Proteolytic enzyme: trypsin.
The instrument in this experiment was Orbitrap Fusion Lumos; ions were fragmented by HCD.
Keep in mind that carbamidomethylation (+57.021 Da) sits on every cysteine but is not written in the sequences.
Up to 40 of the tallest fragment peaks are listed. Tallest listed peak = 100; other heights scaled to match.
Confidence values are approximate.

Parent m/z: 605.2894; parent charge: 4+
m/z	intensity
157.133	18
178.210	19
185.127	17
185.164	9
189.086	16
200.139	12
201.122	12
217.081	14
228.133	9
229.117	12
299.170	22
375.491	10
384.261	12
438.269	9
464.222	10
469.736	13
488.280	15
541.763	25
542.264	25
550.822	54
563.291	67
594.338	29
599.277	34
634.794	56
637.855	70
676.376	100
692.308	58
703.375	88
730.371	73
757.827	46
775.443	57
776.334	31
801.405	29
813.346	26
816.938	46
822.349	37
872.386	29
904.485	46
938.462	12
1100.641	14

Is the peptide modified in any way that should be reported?
The answer is no.

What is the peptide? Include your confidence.
RGYSVLVEMDADGSHAPEELSR
Probability: 99%
Runners-up: nothing close

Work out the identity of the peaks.
mz,ion
201.122,int(LS)
229.117,int(VE)
464.222,b4
469.736,y8(2+)
541.763,y10(2+)
542.264,y10(2+) 13C
563.291,b5
599.277,y11(2+)
634.794,y12(2+)
676.376,b6
692.308,y13(2+)
730.371,y6
757.827,y14(2+)
775.443,b7
801.405,y7
813.346,y15-H2O(2+)
822.349,y15(2+)
904.485,b8
938.462,y8

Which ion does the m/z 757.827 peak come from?
m/z 757.827, ion y14(2+), the last 14 residues (MDADGSHAPEELSR), charge 2+.

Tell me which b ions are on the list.
b4, b5, b6, b7 and b8.